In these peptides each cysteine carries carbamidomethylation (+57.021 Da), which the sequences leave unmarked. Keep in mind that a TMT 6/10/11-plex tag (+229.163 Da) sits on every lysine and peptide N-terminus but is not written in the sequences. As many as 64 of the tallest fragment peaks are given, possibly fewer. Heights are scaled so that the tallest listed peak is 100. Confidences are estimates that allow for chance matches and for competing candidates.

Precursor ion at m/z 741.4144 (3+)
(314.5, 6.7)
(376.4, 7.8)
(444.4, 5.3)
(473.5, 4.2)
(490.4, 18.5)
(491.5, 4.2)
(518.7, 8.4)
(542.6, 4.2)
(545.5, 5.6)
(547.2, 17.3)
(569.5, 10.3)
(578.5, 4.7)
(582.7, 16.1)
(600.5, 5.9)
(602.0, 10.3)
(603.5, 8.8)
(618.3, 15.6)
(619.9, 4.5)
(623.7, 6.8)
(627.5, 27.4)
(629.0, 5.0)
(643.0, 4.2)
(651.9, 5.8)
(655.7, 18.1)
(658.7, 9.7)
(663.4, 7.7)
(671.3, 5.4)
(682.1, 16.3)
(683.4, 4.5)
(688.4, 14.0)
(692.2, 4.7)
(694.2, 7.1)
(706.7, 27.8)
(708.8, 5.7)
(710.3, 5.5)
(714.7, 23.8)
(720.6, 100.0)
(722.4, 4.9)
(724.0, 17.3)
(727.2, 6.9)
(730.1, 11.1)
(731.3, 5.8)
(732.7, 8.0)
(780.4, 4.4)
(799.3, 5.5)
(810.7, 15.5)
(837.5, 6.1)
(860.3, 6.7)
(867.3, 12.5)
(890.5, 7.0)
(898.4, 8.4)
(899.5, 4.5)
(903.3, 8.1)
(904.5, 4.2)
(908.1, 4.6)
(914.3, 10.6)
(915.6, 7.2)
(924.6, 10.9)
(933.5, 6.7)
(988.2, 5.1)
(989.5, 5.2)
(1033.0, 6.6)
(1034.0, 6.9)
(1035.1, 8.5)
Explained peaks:
- y(1), 376.4
- y(2), 490.4
- y(3), 603.5
- b(4), 655.7
- b(7)++, 518.7
- b(8)++, 547.2
- b(9)++, 582.7
- b(10)++, 618.3
- b(11)++, 682.1
- b(13)++, 810.7
- b(14)++, 867.3
- a(4), 627.5
- y(2) isotope, 491.5
Peptide: QALLNEHGAAQEQLNK
Assignment confidence: almost certain, 99%
Elemental formula: C90[13C]8H162N26[15N]2O30
Theoretical neutral mass: 2221.2221 Da
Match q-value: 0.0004
Precursor neutral mass: 2221.221 Da

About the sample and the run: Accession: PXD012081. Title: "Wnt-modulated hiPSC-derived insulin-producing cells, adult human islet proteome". The specimen is from Homo sapiens. Sample conditions: run type: fraction series; material: hiPSC-derived pancreatic endocrine cells and adult pancreatic islets (mixed in TMT pool); extract: basic pH reversed-phase peptide fraction. Protease: trypsin. Fragmentation by CID; spectra measured on Orbitrap Fusion. The fragment scans are low resolution (about ±0.5 m/z).